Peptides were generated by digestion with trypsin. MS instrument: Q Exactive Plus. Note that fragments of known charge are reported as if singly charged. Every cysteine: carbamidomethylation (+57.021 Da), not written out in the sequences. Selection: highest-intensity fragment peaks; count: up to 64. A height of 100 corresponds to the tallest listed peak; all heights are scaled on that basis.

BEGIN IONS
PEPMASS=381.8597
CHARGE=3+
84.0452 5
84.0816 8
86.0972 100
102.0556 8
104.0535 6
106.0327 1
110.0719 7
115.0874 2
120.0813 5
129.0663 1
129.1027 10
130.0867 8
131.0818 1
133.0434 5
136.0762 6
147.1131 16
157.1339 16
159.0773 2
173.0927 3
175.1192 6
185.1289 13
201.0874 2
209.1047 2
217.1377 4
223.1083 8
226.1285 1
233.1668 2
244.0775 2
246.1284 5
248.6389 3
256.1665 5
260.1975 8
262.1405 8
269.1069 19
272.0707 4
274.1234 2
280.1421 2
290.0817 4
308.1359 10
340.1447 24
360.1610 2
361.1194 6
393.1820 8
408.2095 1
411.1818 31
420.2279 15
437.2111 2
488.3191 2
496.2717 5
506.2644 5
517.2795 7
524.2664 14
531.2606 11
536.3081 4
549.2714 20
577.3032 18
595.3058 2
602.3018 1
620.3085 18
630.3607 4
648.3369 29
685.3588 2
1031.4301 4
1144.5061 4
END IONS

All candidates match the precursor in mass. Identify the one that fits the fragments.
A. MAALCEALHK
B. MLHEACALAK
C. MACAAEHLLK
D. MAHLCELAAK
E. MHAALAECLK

The answer is E, MHAALAECLK. Counting the matched b and y ions gives 2 for A, 1 for B, 2 for C, 2 for D and 10 for E.

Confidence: near certain
Ions assigned: [(86.0972, "Imm-L/I"), (411.1818, "b4"), (340.1447, "b3"), (549.2714, "y4"), (269.1069, "b2"), (620.3085, "y5"), (147.1131, "y1"), (157.1339, "AL-28 internal"), (420.2279, "y3"), (524.2664, "b5"), (185.1289, "AL internal"), (531.2606, "y4-18"), (129.1027, "y1-18"), (84.0816, "Imm-K-17"), (130.0867, "y1-17"), (102.0556, "Imm-E"), (260.1975, "y2"), (110.0719, "Imm-H"), (104.0535, "Imm-M"), (361.1194, "AEC internal"), (256.1665, "AAL internal"), (84.0452, "Imm-E-18"), (496.2717, "a5"), (133.0434, "Imm-C(cam)"), (246.1284, "CL-28 internal"), (290.0817, "EC internal"), (272.0707, "EC-18 internal"), (173.0927, "AE-28 internal"), (201.0874, "AE internal"), (274.1234, "CL internal"), (280.1421, "HAA internal"), (209.1047, "HA internal"), (595.3058, "b6"), (602.3018, "y5-18")]